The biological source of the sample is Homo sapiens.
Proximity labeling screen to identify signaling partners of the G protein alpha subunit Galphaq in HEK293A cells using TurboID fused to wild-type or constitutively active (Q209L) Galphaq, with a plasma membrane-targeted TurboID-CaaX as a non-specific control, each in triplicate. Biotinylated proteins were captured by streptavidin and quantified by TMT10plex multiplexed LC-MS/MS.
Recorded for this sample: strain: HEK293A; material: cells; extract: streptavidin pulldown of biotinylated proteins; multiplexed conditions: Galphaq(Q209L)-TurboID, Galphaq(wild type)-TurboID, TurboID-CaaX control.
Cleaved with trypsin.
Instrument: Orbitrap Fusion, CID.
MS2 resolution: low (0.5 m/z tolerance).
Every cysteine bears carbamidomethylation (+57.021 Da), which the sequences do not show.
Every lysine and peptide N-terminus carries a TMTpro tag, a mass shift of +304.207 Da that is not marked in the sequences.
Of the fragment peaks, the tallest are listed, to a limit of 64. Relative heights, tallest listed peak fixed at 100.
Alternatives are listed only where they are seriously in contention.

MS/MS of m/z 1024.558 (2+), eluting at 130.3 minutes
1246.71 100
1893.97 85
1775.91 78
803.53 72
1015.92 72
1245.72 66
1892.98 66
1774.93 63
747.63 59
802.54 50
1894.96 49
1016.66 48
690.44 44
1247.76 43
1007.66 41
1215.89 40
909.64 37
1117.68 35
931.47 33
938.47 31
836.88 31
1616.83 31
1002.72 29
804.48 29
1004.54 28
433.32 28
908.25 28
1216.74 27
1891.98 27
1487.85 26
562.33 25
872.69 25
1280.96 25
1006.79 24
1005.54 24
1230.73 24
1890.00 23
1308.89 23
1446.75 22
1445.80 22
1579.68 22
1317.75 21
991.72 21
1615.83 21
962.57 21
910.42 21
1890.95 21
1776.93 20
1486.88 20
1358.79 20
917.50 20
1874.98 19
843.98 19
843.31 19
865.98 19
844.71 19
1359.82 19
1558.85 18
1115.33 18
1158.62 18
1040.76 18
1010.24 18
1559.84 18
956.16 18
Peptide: QEQISNLEAQITDVR
Match confidence: near certain
Chemical formula: C80[13C]7H147N23[15N]2O31; Share of listed intensity explained: 46%; Backbone bonds with an ion: 12 of 14; From protein: Keratin, type I cytoskeletal 9 (KRT9, P35527); Termini: one end was not made by the enzyme; Order not fixed by the main ion series: T12-D13, V14-R15
Labelled peaks:
- 433.32: b1
- 562.33: b2
- 690.44: b3
- 802.54: y7
- 803.53: b4
- 804.48: b4+i
- 931.47: y8
- 1004.54: b6
- 1015.92: parent-H2O^2
- 1117.68: b7
- 1158.62: y10
- 1245.72: y11
- 1246.71: b8
- 1247.76: b8+i
- 1317.75: b9
- 1358.79: y12
- 1359.82: y12+i
- 1445.80: b10
- 1446.75: b10+i
- 1486.88: y13
- 1558.85: b11
- 1559.84: b11+i
- 1615.83: y14
- 1774.93: b13
- 1775.91: b13+i